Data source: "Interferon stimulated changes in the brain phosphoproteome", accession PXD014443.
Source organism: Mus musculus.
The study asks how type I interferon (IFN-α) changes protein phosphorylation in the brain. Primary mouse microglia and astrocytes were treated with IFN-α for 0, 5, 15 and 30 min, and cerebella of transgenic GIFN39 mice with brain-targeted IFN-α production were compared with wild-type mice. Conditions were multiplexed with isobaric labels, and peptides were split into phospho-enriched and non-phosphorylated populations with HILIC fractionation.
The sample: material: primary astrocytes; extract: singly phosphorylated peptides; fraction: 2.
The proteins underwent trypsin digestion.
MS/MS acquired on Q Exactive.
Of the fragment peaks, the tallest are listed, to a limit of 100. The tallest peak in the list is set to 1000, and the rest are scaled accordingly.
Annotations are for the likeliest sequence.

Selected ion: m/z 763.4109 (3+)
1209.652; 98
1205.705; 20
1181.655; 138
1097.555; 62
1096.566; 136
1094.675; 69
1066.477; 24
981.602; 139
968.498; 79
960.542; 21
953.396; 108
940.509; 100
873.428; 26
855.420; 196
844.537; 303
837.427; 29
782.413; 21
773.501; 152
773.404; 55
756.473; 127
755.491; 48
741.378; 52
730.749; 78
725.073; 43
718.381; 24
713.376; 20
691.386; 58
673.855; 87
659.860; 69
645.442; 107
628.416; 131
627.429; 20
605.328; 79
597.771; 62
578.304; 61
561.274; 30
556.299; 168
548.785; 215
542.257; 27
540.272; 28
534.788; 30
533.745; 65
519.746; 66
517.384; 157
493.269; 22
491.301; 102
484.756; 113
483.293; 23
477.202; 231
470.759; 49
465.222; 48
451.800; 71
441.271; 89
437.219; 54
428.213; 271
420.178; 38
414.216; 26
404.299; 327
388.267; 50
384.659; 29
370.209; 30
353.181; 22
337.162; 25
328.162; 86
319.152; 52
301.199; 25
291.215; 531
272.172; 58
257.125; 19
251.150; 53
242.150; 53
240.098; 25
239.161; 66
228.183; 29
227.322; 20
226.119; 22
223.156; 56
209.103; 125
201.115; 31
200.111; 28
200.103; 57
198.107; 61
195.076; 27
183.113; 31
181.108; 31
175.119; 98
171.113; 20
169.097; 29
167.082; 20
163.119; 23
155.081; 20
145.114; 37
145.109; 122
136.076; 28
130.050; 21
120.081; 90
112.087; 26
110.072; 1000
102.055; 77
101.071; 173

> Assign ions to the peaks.
291.215 = y(1) | 404.299 = y(2) | 517.384 = y(3) | 645.442 = y(4) | 773.501 = y(5) | 844.537 = y(6) | 981.602 = y(7) | 491.301 = y(7)^2 | 1094.675 = y(8) | 384.659 = b(6)^2 | 420.178 = b(7)^2 | 953.396 = b(8) | 477.202 = b(8)^2 | 1066.477 = b(9) | 533.745 = b(9)^2 | 597.771 = b(10)^2 | 627.429 = y(4)-18 | 628.416 = y(4)-17 | 756.473 = y(5)-17 | 1205.705 = y(9)-17 | 441.271 = b(3)-98 | 556.299 = b(4)-98 | 741.378 = b(7)-98 | 855.420 = b(8)-98 | 428.213 = b(8)-98^2 | 968.498 = b(9)-98 | 484.756 = b(9)-98^2 | 1096.566 = b(10)-98 | 548.785 = b(10)-98^2 | 1209.652 = b(11)-98 | 605.328 = b(11)-98^2 | 673.855 = b(12)-98^2 | 773.404 = b(14)-98^2 | 837.427 = b(15)-98^2 | 730.749 = prec-98^3 | 181.108 = HA-28 internal | 200.103 = AQ internal | 209.103 = HA internal | 223.156 = LH-28 internal | 242.150 = IQ internal | 251.150 = LH internal | 257.125 = QQ internal | 328.162 = AQQ internal | 337.162 = HAQ internal | 370.209 = QQL internal | 465.222 = HAQQ internal | 483.293 = QQLL internal | 101.071 = Q immonium | 110.072 = H immonium | 112.087 = R-17 immonium | 145.109 = cleaved tag

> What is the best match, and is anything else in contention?
(itraq4)-RAS(ph)DGGANIQLHAQQLLK(itraq4)
Confidence: confident

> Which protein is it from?
Serine/threonine-protein kinase SIK3 (Sik3, Q6P4S6), residues 549 to 566.